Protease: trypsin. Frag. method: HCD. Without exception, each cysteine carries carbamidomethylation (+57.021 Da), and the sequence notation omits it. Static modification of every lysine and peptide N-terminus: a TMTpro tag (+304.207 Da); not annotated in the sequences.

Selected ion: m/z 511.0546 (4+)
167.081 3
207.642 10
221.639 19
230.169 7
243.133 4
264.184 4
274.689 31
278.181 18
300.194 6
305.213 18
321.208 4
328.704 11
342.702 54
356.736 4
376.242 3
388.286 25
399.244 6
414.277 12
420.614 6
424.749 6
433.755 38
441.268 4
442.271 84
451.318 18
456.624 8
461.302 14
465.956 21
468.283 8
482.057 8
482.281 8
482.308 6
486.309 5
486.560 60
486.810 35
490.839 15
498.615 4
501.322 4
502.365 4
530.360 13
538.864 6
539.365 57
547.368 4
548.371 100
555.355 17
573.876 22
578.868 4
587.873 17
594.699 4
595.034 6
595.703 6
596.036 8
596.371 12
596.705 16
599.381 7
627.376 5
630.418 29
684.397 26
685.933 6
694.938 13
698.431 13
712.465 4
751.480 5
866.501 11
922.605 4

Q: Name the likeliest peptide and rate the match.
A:
* HLELS[Phospho]PKPK (0.99)

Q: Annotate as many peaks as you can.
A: b1(2+) (221.639); LE internal (243.133); y2(2+) (274.689); b2(2+) (278.181); cleaved tag (305.213); b3(2+) (342.702); b4(2+) (399.244); a1 (414.277); b5-98(2+) (433.755); b1 (442.271); y1 (451.318); b6-98(2+) (482.281); parent-98(4+) (486.560); parent-98(4+) isotope (486.810); y3(2+) (490.839); b7(3+) (498.615); y2-18 (530.360); y4(2+) (539.365); y2 (548.371); b2 (555.355); y5-98(2+) (573.876); y6-98(2+) (630.418); b3 (684.397); y7-98(2+) (694.938); b7-98(2+) (698.431); y8-98(2+) (751.480); b5-98 (866.501)

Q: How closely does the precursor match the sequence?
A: That is an error of -3.0 ppm, since the calculated m/z is 511.0561.

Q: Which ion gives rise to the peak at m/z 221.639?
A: Ion: b1(2+). m/z: 221.639. Corresponds to the first residue (H), charge 2+.

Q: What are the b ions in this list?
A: b1, b2, b3, b4 and b7.

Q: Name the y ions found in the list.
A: y1, y2, y3 and y4.